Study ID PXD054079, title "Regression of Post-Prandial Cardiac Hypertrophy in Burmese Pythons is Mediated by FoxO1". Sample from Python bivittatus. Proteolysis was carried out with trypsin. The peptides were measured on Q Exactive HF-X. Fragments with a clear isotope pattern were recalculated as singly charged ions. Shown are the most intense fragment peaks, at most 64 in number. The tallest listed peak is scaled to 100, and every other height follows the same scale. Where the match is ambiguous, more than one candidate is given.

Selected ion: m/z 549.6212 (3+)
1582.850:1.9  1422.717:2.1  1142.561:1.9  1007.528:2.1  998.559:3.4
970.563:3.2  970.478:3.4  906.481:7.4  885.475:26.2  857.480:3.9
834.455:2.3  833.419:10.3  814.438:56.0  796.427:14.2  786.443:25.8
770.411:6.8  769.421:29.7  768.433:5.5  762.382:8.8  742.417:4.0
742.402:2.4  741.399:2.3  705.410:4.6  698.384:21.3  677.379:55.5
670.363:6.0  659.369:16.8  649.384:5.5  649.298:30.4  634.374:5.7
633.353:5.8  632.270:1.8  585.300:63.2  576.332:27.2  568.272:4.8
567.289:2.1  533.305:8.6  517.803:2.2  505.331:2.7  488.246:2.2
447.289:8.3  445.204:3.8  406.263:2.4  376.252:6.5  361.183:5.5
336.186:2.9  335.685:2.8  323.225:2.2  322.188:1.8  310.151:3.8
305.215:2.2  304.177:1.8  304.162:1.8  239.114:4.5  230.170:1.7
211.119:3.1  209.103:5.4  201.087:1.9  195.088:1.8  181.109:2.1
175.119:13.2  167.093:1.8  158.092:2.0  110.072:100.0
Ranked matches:
1) (tmtpro)-AAETHAIPTM(ox)ER [0.99]
PTMs: a TMTpro tag on the N-terminus and oxidation on M10 | Chemical formula: C63[13C]7H116N18[15N]2O23S | Calculated mass: 1645.8418 Da | Matched intensity: 85% | Residues whose order the peaks leave open: P8-M10
Interpreted peaks:
imm H	110.072
y1-NH3	158.092
y1	175.119
int(HA-CO)	181.109
int(AE)	201.087
int(HA)	209.103
int(TH-CO)	211.119
int(TH)	239.114
y2	304.162
tag ion	305.215
int(THA)	310.151
int(HAI)	322.188
b1	376.252
b2	447.289
y4-CH4SO	488.246
b3	576.332
y5-CH4SO	585.300
y5-NH3	632.270
y5	649.298
a4	649.384
b4-H2O	659.369
b4	677.379
y6-CH4SO	698.384
y6	762.382
y7-CH4SO	769.421
a5	786.443
b5-H2O	796.427
b5	814.438
y7	833.419
a6	857.480
b6	885.475
y8-CH4SO	906.481
y8	970.478
a7	970.563
b7	998.559
y9-CH4SO	1007.528